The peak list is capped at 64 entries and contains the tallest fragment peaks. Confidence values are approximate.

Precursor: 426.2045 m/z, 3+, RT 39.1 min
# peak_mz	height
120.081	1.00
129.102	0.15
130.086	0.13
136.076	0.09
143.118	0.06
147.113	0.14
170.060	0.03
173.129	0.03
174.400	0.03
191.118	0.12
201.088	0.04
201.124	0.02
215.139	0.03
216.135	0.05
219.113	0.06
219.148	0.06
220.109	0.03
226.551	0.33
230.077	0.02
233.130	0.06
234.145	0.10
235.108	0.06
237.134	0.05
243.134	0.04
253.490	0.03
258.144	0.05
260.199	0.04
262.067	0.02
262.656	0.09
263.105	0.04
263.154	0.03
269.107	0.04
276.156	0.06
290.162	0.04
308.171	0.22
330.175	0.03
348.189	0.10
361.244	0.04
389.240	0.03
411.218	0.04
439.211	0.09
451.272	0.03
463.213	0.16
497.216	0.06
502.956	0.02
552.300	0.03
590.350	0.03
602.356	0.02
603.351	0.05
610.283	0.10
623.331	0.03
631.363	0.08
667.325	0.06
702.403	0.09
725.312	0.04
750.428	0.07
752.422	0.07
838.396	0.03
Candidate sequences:
* AVHMLDFDNSK (99%)
PTMs: none; Monoisotopic mass: 1275.5918 Da; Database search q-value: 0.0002; Source protein: NAD-binding protein (FOMPIDRAFT_117227, S8FC51); Location: 303-313; Neutral mass: 1275.592 Da
Peak labels: [(147.11, "y1"), (234.15, "y2"), (348.19, "y3"), (463.21, "y4"), (610.28, "y5"), (725.31, "y6"), (838.40, "y7"), (308.17, "b3"), (439.21, "b4"), (220.11, "b4²⁺"), (552.30, "b5"), (667.33, "b6"), (129.10, "y1-H2O"), (130.09, "y1-NH3"), (216.14, "y2-H2O"), (330.18, "y3-H2O"), (290.16, "b3-H2O"), (143.12, "a2"), (411.22, "a4"), (230.08, "internal DN"), (235.11, "internal DF-CO"), (237.13, "internal VH"), (263.11, "internal DF"), (269.11, "internal HM"), (497.22, "internal HMLD"), (120.08, "imm F")]

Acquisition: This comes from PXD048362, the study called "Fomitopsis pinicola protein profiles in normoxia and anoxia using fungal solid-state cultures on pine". The analysed material came from Fomitopsis pinicola. Protein cleavage by trypsin. Instrument = Orbitrap Exploris 480.